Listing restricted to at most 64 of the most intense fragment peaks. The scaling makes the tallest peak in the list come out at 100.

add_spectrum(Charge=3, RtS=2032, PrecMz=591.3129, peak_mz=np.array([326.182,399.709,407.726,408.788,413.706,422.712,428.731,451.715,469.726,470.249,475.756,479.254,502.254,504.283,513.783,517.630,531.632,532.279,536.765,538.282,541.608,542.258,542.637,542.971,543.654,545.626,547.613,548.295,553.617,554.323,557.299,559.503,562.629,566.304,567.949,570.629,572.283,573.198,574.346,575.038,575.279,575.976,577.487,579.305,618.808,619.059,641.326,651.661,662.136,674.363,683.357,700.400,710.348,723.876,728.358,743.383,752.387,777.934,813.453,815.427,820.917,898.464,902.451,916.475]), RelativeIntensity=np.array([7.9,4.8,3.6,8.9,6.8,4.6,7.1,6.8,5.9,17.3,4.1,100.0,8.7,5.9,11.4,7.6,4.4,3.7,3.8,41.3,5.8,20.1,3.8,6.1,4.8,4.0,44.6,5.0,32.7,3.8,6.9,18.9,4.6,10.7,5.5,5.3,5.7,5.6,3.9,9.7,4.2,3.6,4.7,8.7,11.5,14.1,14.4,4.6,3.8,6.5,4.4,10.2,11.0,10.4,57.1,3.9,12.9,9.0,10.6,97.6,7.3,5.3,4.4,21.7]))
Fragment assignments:
- 326.182: y3 +GHL
- 542.258: y5 +SE
- 641.326: y6 +V
- 728.358: y7 +S
- 428.731: y8(2+) +K
- 479.254: y9(2+) +T
- 536.765: y10(2+) +D
- 553.617: y15(3+)
- 700.400: b6
- 815.427: b7 +D
- 916.475: b8 +T
- 566.304: b10(2+) +KS
- 723.876: b13(2+) +VSE
- 752.387: b14(2+) +G
- 820.917: b15(2+) +H
- 710.348: y7-H2O
- 470.249: y9-H2O(2+)
- 898.464: b8-H2O
- 513.783: b9-H2O(2+)
- 557.299: b10-H2O(2+)
- 743.383: b14-H2O(2+)
Best hit: IRETSLDTKSVSEGHL
Confidence: 0.99
PTMs: none
Precursor mass error: +3.2 ppm
Matched intensity: 58%
Backbone bonds with an ion: 10 of 15
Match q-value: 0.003
Protein: Glial fibrillary acidic protein (GFAP, P14136)
Residues: 389-404
Neutral mass: 1770.917 Da

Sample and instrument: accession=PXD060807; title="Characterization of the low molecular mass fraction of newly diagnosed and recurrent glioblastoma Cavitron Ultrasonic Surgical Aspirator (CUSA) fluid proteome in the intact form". The specimen is from Homo sapiens. Peptides analyzed as is, no protease digest. Instrument: LTQ Orbitrap Elite.